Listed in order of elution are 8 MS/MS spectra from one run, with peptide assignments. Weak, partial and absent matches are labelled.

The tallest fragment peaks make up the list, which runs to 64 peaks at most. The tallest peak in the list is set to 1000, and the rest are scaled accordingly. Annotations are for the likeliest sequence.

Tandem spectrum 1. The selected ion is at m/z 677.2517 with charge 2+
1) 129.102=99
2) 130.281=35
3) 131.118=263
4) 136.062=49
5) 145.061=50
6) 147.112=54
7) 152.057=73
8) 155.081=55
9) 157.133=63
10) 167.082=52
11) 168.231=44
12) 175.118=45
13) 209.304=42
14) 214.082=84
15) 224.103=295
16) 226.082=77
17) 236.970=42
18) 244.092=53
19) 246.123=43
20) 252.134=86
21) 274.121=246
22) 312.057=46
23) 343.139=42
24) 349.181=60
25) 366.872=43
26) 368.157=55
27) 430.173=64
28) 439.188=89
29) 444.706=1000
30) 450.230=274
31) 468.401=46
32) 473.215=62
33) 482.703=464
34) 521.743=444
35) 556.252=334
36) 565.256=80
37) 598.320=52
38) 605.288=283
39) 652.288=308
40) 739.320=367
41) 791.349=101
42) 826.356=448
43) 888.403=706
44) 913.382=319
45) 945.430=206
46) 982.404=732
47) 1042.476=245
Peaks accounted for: y1+ +R (175.12), y3+ +SS (349.18), y4+ +T (450.23), y5+ +D (565.26), y6+ +S (652.29), y7+ +S (739.32), y8+ +S (826.36), y9+ +S (913.38), b2+ +LC[Carbamidomethyl] (274.12), y10-H3PO4+ (982.40), b3-H3PO4+ (343.14), b4-H3PO4+ (430.17), a2+ (246.12)
Putative peptide: LC[Carbamidomethyl]S[Phospho]SSSSDTSSR (prob. 0.98)

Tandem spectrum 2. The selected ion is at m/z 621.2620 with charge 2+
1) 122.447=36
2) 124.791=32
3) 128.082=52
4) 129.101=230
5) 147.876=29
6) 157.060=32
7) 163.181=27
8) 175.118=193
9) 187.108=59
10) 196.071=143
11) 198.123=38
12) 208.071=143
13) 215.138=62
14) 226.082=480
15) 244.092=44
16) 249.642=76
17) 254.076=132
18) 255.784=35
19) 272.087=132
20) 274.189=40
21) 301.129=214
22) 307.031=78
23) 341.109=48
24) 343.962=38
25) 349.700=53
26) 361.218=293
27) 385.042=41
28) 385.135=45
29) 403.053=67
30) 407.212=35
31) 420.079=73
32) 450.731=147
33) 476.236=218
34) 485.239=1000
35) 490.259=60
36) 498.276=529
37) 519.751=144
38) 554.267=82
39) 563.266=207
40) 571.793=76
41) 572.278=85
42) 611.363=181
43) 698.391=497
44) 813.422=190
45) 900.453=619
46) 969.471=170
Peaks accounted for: y1+ +R (175.12), y2+ +V (274.19), y3+ +S (361.22), y4+ +H (498.28), y5+ +I (611.36), y6+ +S (698.39), y6++ (349.70), y7+ +D (813.42), y7++ (407.21), y8+ +S (900.45), y8++ (450.73), y9-H3PO4+ (969.47), y9-H3PO4++ (485.24), b2-H2O+ (157.06), b3-H3PO4+ (244.09), prec-H3PO4++ (572.28), internal SV (187.11)
Putative peptide: SSS[Phospho]SDSIHSVR (prob. 0.98)

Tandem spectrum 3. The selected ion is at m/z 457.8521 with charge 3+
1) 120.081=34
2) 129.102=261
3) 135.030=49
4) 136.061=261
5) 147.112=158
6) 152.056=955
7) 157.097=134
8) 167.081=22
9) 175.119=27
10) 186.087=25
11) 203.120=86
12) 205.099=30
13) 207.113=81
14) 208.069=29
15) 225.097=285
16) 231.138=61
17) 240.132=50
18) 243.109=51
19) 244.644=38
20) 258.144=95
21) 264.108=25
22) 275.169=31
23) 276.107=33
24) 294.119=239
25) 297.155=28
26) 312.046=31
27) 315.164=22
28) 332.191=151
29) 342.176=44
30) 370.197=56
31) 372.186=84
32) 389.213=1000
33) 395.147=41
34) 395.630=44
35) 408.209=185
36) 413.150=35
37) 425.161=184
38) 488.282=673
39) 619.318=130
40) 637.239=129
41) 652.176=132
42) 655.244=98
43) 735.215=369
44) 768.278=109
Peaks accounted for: y1+ +K (147.11), y2+ +Q (275.17), y3+ +G (332.19), y4+ +G (389.21), y5+ +V (488.28), y5++ (244.64), y6+ +M (619.32), b2+ +SH (225.10), b5+ +S[Phospho]ME (652.18), y1-H2O+ (129.10), y2-NH3+ (258.14), y3-NH3+ (315.16), y4-NH3+ (372.19), b3-H3PO4+ (294.12), b4-H3PO4+ (425.16), b6-H3PO4+ (655.24), b6-H2O+ (735.22), internal VG (157.10), internal GQ (186.09), internal GGQ (243.11), internal VGGQ (342.18)
Putative peptide: SHS[Phospho]METMVGGQK (prob. 0.98)

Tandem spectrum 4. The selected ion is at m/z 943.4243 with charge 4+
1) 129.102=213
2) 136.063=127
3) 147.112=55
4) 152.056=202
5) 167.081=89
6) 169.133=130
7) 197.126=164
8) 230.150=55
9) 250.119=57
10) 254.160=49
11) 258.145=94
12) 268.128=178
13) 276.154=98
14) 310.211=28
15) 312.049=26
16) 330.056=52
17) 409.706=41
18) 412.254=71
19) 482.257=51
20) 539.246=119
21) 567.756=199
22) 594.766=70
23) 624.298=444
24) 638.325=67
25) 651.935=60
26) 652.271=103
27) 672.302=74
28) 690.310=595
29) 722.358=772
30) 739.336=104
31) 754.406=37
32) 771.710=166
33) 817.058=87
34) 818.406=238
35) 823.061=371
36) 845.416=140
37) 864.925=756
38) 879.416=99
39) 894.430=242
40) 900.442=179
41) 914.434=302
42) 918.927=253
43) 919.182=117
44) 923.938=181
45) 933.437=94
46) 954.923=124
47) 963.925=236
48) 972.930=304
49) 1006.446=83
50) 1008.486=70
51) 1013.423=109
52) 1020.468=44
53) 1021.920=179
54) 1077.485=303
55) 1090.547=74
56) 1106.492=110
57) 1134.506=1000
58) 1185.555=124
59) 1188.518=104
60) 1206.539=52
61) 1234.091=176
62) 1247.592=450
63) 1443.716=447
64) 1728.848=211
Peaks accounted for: y1+ +K (147.11), y2+ +E (276.15), y6+ (690.31), y7+ +K (818.41), y7++ (409.71), y8+ +D (933.44), y9+ +S (1020.47), y10+ +G (1077.49), y10++ (539.25), y11+ +G (1134.51), y11++ (567.76), y12+ +I (1247.59), y12++ (624.30), y14+ +PV (1443.72), y14++ (722.36), y17+ +PST (1728.85), y17++ (864.93), y18++ +A (900.44), y24+++ (771.71), y25++ +G (1185.56), y26++ +P (1234.09), y26+++ (823.06), b2+ +KT (230.15), b5+ +S[Phospho]IK (638.33), b20++ (1021.92), y1-H2O+ (129.10), y2-H2O+ (258.15), y6-H2O+ (672.30), b4-H3PO4+ (412.25), b11-H3PO4+ (1206.54), b20-H3PO4++ (972.93), prec-H3PO4++++ (918.93), internal PV-CO (169.13), internal PV (197.13), internal PVI (310.21), internal PSTPV (482.26), prec-H3PO4++++ 13C (919.18)
Putative peptide: KTS[Phospho]IKSHMSGS[Phospho]PGPGGSNTAPSTPVIGGSDKPGMEEK (prob. 0.40); or KTS[Phospho]IKSHMS[Phospho]GSPGPGGSNTAPSTPVIGGSDKPGMEEK (prob. 0.15); or KTS[Phospho]IKS[Phospho]HMSGSPGPGGSNTAPSTPVIGGSDKPGMEEK (prob. 0.10); or KTSIKS[Phospho]HMSGS[Phospho]PGPGGSNTAPSTPVIGGSDKPGMEEK (prob. 0.10); or anything else (prob. 0.25)
These differ only in where the modification sits.

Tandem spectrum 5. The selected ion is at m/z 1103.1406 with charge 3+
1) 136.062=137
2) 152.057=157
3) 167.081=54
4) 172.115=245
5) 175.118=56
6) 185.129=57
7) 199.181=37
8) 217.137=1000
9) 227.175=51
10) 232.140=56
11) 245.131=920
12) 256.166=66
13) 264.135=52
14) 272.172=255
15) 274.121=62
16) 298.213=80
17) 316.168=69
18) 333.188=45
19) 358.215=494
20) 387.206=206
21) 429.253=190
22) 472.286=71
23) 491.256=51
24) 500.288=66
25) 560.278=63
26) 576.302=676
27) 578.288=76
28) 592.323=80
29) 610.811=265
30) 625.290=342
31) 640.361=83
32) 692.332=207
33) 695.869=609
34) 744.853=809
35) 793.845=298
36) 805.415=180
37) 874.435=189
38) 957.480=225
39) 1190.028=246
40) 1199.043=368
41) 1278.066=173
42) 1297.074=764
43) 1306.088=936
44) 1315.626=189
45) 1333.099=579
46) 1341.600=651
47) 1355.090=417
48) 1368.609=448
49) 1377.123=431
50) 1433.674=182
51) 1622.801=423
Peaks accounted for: y1+ +R (175.12), y2+ +G (232.14), y3+ +T (333.19), y5+ +SA (491.26), y6+ +S (578.29), y7+ +N (692.33), y8+ +L (805.42), b2+ +ML (245.13), b3+ +L (358.22), b4+ +A (429.25), b5+ +A (500.29), y6-H2O+ (560.28), y9-H3PO4+ (874.44), a2+ (217.14), internal LAA (256.17), internal LLA (298.21)
Putative peptide: MLLAAGSAASGNNHRDDDTAS[Phospho]VTS[Phospho]LNSSATGR (prob. 0.25); or MLLAAGSAASGNNHRDDDTASVT[Phospho]S[Phospho]LNSSATGR (prob. 0.20); or MLLAAGS[Phospho]AASGNNHRDDDTASVTS[Phospho]LNSSATGR (prob. 0.10); or MLLAAGSAAS[Phospho]GNNHRDDDTASVTS[Phospho]LNSSATGR (prob. 0.10); or anything else (prob. 0.35)
These differ only in where the modification sits.

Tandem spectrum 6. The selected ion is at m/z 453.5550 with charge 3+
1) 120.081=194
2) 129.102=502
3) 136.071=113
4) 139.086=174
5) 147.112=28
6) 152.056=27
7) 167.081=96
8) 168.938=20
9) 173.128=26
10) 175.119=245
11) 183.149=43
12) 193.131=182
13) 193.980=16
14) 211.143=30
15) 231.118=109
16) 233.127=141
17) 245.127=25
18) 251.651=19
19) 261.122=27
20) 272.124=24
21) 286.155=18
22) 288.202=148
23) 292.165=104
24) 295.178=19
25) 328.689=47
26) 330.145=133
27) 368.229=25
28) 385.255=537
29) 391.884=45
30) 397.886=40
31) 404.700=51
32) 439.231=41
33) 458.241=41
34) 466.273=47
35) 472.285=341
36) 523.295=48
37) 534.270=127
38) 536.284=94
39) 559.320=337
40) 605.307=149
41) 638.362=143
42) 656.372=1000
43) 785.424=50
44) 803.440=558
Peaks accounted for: y1+ +R (175.12), y2+ +L (288.20), y3+ +P (385.26), y3++ (193.13), y4+ +S (472.29), y5+ +S (559.32), y6+ +P (656.37), y6++ (328.69), y7+ +F (803.44), y8++ +K (466.27), y10+++ +PY (397.89), y3-NH3+ (368.23), y6-H2O+ (638.36), y7-H2O+ (785.42), b2-H3PO4+ (167.08), b3-H3PO4+ (330.15), b4-H3PO4+ (458.24), b5-H3PO4+ (605.31), internal PL-CO (183.15), internal PL (211.14), internal PY-CO (233.13), internal FP (245.13), internal PY (261.12), internal PSS (272.12), internal YK (292.17), internal YKF (439.23), internal PYKF (536.28), imm F (120.08)
Putative peptide: S[Phospho]PYKFPSSPLR (prob. 0.99)

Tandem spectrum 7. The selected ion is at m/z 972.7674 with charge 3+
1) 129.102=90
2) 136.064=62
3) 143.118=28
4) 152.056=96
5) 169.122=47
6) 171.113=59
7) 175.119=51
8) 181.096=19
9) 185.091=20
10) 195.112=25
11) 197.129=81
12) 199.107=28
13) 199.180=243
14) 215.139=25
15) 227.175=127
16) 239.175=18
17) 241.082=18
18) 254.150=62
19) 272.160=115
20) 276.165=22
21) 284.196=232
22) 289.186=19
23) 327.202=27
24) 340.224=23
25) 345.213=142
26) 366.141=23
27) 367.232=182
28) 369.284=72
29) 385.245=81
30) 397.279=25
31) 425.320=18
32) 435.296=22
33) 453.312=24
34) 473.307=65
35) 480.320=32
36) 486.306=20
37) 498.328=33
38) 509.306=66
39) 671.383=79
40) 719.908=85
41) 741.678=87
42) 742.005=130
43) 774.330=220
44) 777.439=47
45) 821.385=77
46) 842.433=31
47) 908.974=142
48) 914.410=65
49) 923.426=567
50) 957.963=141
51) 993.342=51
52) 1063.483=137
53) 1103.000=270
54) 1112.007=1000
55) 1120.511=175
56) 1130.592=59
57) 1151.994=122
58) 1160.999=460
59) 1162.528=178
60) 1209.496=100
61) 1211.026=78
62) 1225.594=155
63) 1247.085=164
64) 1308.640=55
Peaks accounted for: y3+ +PTK (345.21), y4+ +K (473.31), b2+ +LL (227.18), b3+ +G (284.20), b4+ +L (397.28), b5+ +T (498.33), y1-H2O+ (129.10), y3-H2O+ (327.20), y22-H3PO4++ (1161.00), b5-H2O+ (480.32), a2+ (199.18), a4+ (369.28)
Putative peptide: LLGLTPPEGGAGDRSEEEAS[Phospho]S[Phospho]TEKPTK (prob. 0.20); or LLGLTPPEGGAGDRS[Phospho]EEEAS[Phospho]STEKPTK (prob. 0.10); or LLGLTPPEGGAGDRS[Phospho]EEEASS[Phospho]TEKPTK (prob. 0.10); or LLGLTPPEGGAGDRSEEEAS[Phospho]ST[Phospho]EKPTK (prob. 0.10); or anything else (prob. 0.50)
These differ only in where the modification sits.

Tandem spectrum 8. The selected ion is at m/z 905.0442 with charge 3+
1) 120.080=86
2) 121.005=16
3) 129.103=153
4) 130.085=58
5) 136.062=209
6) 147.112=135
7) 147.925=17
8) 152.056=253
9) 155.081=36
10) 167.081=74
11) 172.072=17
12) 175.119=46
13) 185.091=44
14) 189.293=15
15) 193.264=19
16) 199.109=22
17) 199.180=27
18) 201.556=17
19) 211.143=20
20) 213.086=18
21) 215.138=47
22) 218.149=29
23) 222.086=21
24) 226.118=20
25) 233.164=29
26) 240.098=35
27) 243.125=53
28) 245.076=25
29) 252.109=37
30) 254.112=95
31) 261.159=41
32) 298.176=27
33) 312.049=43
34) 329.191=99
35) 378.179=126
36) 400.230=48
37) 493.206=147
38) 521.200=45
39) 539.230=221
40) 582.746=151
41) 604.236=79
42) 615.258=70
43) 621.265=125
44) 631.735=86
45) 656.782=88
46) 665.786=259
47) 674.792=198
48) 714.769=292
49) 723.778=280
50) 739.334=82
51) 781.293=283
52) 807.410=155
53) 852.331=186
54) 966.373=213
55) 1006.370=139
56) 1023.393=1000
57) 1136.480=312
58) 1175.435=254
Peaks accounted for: y1+ +K (147.11), y2+ +A (218.15), y3+ +C[Carbamidomethyl] (378.18), y4+ +D (493.21), y5+ +Q (621.27), y6+ +C[Carbamidomethyl] (781.29), y7+ +A (852.33), y8+ +N (966.37), y9+ +G (1023.39), y10+ +L (1136.48), b2+ +[Gln->pyro-Glu]-QQ (240.10), b10+ (1175.44), b11++ +S (631.74), y1-H2O+ (129.10), y1-NH3+ (130.09), y5-NH3+ (604.24), y9-NH3+ (1006.37), b2-H2O+ (222.09), b5-H3PO4+ (521.20), b10-H3PO4++ (539.23), b11-H3PO4++ (582.75), b13-H2O++ (723.78), internal GN (172.07), internal PD-CO (185.09), internal PD (213.09), internal TL (215.14)
Putative peptide: [Gln->pyro-Glu]-QQS[Phospho]PDADRVDSTTLLGNAC[Carbamidomethyl]QDC[Carbamidomethyl]AK (prob. 0.98)

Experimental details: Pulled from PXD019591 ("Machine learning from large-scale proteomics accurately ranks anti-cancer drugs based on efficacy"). The sample comes from Homo sapiens. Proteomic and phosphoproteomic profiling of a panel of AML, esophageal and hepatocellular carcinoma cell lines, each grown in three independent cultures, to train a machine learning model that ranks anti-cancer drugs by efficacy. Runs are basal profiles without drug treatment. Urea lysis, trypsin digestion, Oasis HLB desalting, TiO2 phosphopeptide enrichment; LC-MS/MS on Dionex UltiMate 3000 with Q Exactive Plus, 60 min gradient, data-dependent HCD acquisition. Recorded for this sample: material: cancer cell line. The peptides result from digestion with trypsin. The mass spectrometer used for acquisition was Q Exactive Plus.